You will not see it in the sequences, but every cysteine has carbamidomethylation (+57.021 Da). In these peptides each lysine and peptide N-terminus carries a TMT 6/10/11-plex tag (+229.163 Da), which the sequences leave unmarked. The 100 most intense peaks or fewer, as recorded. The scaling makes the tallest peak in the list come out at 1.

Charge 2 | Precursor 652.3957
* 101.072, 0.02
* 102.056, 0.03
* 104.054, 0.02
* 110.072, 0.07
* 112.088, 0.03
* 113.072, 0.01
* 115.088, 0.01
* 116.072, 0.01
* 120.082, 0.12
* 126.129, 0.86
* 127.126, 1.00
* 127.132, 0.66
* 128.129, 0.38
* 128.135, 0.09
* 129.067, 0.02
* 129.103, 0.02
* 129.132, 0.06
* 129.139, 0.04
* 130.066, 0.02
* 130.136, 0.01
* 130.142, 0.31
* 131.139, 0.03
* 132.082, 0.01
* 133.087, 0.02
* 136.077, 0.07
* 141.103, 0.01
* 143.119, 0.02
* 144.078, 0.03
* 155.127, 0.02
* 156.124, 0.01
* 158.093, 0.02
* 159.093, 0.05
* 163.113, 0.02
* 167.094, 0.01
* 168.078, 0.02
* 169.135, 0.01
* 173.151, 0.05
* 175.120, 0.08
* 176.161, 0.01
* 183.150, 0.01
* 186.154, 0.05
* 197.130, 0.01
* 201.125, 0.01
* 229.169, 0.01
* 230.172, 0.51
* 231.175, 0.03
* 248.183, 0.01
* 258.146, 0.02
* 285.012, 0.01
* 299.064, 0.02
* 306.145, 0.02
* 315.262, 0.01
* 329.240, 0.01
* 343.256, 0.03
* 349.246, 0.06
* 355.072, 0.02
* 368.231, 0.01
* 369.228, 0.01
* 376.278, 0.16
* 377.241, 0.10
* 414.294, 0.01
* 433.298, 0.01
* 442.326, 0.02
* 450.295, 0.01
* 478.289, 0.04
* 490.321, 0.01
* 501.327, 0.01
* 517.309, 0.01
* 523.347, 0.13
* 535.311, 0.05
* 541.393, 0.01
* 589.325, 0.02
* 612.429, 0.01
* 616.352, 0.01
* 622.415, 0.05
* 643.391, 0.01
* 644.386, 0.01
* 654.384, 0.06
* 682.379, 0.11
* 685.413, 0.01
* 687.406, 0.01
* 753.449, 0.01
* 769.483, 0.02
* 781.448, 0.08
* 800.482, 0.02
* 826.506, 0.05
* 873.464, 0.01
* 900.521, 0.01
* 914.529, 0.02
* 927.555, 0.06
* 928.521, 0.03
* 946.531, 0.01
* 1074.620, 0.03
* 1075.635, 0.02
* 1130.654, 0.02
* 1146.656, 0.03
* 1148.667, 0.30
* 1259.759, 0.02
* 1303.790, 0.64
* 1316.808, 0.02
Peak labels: imm. F (120.08); tag reporter (126.13); tag reporter (127.13); tag reporter (127.13); tag reporter (128.13); tag reporter (128.14); tag reporter (129.13); tag reporter (129.14); tag reporter (130.14); tag reporter (130.14); tag reporter (131.14); tag ion (230.17); tag ion 13C (231.18); internal TGF (306.15); a1 (349.25); y1 (376.28); b1 (377.24); a2 (450.30); b2 (478.29); y2 (523.35); b3 (535.31); y3 (622.42); precursor-H2O++ (643.39); a4 (654.38); b4 (682.38); a5 (753.45); y4 (769.48); b5 (781.45); y5 (826.51); a6 (900.52); y6 (927.56); b6 (928.52); precursor (1303.79)
Peptide: FTGFVFK
Confidence in the match: firm, 99%
Chemical formula: C60[13C]8H100N10[15N]2O13 | Monoisotopic mass: 1302.7742 Da | Precursor error: +2.0 ppm | Backbone bonds with an ion: 6 of 6 | Source protein: Peptide chain release factor 3 (prfC, Q0JY21) | Location: 300-306 | Organism: Cupriavidus necator | Residues the ladder does not order: none

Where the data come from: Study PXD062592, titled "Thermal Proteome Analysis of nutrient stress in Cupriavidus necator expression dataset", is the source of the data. organism=Cupriavidus necator H16. Recorded for this sample: strain: H16; material: cells. Digested with trypsin. Mass spectrometer: Q Exactive. Note that fragments of known charge are reported as if singly charged.